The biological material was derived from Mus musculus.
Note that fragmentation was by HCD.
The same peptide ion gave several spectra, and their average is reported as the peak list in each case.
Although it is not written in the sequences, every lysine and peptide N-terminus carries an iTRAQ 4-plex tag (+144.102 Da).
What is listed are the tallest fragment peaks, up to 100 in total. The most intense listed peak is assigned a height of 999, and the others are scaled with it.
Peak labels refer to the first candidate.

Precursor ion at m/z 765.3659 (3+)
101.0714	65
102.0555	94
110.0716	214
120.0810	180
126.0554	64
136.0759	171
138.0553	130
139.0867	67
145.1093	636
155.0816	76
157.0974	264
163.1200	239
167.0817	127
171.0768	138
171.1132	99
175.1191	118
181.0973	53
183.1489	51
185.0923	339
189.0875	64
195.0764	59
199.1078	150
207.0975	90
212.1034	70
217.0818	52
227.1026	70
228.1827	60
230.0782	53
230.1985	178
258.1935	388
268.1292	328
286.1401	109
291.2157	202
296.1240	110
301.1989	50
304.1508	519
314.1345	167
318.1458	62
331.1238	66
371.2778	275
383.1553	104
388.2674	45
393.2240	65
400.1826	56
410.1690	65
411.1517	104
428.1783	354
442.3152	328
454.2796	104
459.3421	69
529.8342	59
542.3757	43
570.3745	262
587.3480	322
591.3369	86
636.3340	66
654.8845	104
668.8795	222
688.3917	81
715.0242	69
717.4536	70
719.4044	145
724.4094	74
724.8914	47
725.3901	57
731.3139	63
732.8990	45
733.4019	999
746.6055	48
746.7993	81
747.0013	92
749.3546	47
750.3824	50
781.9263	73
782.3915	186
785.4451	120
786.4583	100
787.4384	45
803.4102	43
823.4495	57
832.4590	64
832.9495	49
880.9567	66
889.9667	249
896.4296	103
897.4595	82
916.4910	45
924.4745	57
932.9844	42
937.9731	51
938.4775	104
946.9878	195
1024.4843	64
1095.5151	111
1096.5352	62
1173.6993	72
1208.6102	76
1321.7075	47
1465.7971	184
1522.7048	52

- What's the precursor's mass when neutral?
  The expression (m/z − 1.00728) × 3 evaluates to 2293.076 Da.

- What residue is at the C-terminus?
  Threonine, T.

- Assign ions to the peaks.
  207.0975 (y2 +ST) | 304.1508 (y3 +P) | 258.1935 (b1 +I) | 371.2778 (b2 +I) | 442.3152 (b3 +A) | 570.3745 (b4 +Q) | 636.3340 (b8++) | 782.3915 (b10++ +YE) | 102.0555 (y1-H2O) | 189.0875 (y2-H2O) | 286.1401 (y3-H2O) | 400.1826 (y4-H2O) | 786.4583 (b6-H3PO4) | 529.8342 (b7-H3PO4++) | 587.3480 (b8-H3PO4++) | 668.8795 (b9-H3PO4++) | 1465.7971 (b10-H3PO4) | 733.4019 (b10-H3PO4++) | 781.9263 (b11-H3PO4++) | 832.4590 (b12-H3PO4++) | 889.9667 (b13-H3PO4++) | 946.9878 (b14-H3PO4++) | 230.1985 (a1) | 542.3757 (a4) | 157.0974 (int PS-CO) | 167.0817 (int PS-H2O) | 171.1132 (int PT-CO) | 181.0973 (int PT-H2O) | 185.0923 (int PS) | 199.1078 (int PT) | 212.1034 (int NP) | 217.0818 (int TD) | 227.1026 (int EP) | 230.0782 (int DN) | 296.1240 (int PTD-H2O) | 314.1345 (int PTD) | 331.1238 (int TDN) | 428.1783 (int PTDN) | 101.0714 (Q immonium) | 120.0810 (F immonium) | 136.0759 (Y immonium) | 145.1093 (intact tag) | 832.9495 (b12-H3PO4++ isotope)

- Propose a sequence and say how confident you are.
  IIAQFS[Phospho]KDYEPTDNPST (prob. 99%)

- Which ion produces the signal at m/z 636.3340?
  That peak, m/z 636.3340, is b8++: the first 8 residues (IIAQFSKD), charge 2+.

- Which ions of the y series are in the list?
  y2 and y3.

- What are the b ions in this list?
  b1, b2, b3, b4, b8 and b10.